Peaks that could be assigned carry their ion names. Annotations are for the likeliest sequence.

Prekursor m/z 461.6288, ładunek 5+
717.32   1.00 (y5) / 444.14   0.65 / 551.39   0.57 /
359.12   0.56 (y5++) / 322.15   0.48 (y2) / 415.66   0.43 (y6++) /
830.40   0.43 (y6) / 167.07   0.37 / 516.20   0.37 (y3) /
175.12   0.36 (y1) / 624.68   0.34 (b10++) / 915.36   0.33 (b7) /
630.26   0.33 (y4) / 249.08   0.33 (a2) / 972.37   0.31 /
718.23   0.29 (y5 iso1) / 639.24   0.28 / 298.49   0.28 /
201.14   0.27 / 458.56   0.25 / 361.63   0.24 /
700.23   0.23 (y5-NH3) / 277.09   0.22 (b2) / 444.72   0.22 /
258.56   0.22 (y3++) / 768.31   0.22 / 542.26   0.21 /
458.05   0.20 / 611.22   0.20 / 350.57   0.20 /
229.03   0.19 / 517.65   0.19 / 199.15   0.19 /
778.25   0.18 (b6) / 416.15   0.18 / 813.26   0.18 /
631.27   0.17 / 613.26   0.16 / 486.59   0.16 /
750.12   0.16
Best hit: FETDREHFADLLLSNH(+57.02)FR
Est. probability: 90%
Chemical formula: C103H150N30O31 | Error: -0.3 ppm | Backbone bonds with an ion: 10 of 17 | Observed mass: 2303.108 Da

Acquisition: The proteins had been digested by trypsin. Fragmented by HCD. Fragment m/z values are accurate only to about 0.5.